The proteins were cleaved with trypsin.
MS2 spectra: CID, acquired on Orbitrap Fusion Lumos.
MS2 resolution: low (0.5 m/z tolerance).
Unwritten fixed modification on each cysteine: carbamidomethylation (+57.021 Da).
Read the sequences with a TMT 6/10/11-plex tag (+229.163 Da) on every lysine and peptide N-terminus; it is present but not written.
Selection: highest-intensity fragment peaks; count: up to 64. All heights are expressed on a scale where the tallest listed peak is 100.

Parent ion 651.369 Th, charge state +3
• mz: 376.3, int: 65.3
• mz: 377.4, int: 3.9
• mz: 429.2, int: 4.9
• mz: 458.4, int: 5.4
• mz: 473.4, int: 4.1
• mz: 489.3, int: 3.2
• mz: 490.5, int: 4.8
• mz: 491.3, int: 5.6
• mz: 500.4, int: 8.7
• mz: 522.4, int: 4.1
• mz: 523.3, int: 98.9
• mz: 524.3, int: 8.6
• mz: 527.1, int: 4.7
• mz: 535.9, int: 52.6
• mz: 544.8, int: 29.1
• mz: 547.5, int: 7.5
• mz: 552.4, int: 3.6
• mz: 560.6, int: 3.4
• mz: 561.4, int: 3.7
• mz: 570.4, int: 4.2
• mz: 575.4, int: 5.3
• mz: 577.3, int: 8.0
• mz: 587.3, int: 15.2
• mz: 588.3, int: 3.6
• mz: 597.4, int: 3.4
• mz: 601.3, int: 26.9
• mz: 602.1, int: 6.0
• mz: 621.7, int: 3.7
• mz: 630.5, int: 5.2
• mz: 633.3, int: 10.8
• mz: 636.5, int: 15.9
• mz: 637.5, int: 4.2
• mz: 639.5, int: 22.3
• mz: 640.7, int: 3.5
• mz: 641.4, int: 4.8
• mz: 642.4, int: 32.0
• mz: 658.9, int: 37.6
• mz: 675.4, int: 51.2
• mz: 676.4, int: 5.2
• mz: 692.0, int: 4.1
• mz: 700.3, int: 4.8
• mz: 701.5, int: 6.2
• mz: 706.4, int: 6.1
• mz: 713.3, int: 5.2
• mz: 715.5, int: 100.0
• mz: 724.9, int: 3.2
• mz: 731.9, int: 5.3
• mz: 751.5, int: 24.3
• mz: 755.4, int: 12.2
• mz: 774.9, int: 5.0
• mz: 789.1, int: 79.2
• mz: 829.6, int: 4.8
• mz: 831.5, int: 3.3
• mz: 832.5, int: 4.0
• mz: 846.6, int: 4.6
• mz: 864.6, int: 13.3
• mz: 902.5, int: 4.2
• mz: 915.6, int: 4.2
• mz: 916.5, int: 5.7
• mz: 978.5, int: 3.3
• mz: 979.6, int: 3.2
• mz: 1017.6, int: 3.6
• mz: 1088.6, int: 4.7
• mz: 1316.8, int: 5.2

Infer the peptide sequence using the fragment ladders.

Neutral mass 1951.085 Da (precursor m/z 651.369, 3+).

y ions: C-terminus first, starting mass water plus a proton (19.018):
y1 376.3: +357.3 = K(+229.16)
y2 523.3: +147.0 = F
y3 636.5: +113.2 = L/I
y4 751.5: +115.0 = D
y5 864.6: +113.1 = L/I
From the last y ion to the intact peptide (MH+): 1087.5 = an unread stretch

From the N-terminus, the b series, with one proton (1.007) as its origin:
b2 490.5: +489.5 = a gap that could be E + M, or F + L/I, or L/I + M(+15.99), or P + Y, after taking off the terminal +229.16
b3 547.5: +57.0 = G
b4 675.4: +127.9 = Q
b6 829.6: +154.2 = a gap that could be G + P
b7 916.5: +86.9 = S
b8 1017.6: +101.1 = T
b9 1088.6: +71.0 = A
b11 1316.8: +228.2 = a gap that could be D + L/I, or E + V, or M + P, or N + N
Last b ion to whole peptide (MH+, less water): 617.3 = an unread stretch

Reading, N- to C-terminus: [489.5]GQ[154.2]STALDLFK (unresolved stretches are given as masses). Read L as L or I.

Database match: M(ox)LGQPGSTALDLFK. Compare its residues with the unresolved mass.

489.5 = (tmt)-M(ox)L (calculated 489.282)
154.2 = PG (calculated 154.074)
The peptide's calculated mass is 1951.085 Da.

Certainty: secure, 99%
Ion assignments: y1 at 376.3; b2 at 490.5; b8-H2O^2 at 500.4; y2 at 523.3; y2 M+1 at 524.3; b9-H2O^2 at 535.9; b9^2 at 544.8; b3 at 547.5; b10^2 at 601.3; y3 at 636.5; y3 M+1 at 637.5; y10^2 at 639.5; b11^2 at 658.9; b4 at 675.4; b4 M+1 at 676.4; b12^2 at 715.5; y12^2 at 731.9; y4 at 751.5; b5-NH3 at 755.4; b6 at 829.6; y5-H2O at 846.6; y5 at 864.6; b7 at 916.5; b8 at 1017.6; b9 at 1088.6; b11 at 1316.8